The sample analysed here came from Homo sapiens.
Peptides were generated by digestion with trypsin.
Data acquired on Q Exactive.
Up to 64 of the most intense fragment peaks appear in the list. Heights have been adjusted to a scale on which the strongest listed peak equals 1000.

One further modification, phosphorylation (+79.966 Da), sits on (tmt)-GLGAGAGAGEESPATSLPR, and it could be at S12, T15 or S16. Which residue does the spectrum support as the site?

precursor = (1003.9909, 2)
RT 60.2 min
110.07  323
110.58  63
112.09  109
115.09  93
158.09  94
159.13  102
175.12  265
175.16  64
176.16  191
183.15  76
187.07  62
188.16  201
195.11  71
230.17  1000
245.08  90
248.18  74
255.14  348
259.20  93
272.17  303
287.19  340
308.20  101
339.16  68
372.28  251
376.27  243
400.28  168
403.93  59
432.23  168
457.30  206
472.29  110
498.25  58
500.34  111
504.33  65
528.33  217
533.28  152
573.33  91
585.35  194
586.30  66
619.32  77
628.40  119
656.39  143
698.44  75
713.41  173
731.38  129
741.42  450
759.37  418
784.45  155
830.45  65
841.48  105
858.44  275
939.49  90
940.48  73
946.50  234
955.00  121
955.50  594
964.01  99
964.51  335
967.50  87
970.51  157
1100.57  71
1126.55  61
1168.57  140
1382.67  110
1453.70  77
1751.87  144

The fragment evidence, y5 at 573.33 and y7 at 741.42, agrees with S12 but not with T15. S12 accounts for y4 at 472.29, y5 at 573.33 and y7 at 741.42, which S16 cannot do. Position of the modification: S12. Written out: (tmt)-GLGAGAGAGEES(ph)PATSLPR.

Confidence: 0.99
Annotation:
m/z 175.12: y1 +R
m/z 272.17: y2 +P
m/z 472.29: y4 +SL
m/z 573.33: y5 +T
m/z 741.42: y7 +PA
m/z 287.19: b1 +(tmt)-G
m/z 400.28: b2 +L
m/z 457.30: b3 +G
m/z 528.33: b4 +A
m/z 585.35: b5 +G
m/z 656.39: b6 +A
m/z 713.41: b7 +G
m/z 784.45: b8 +A
m/z 841.48: b9 +G
m/z 970.51: b10 +E
m/z 158.09: y1-NH3
m/z 255.14: y2-NH3
m/z 939.49: y9-H3PO4
m/z 1168.57: b12-H3PO4
m/z 259.20: a1
m/z 372.28: a2
m/z 500.34: a4
m/z 628.40: a6
m/z 955.00: prec-H3PO4^2+
m/z 112.09: imm. R-NH3
m/z 230.17: cleaved tag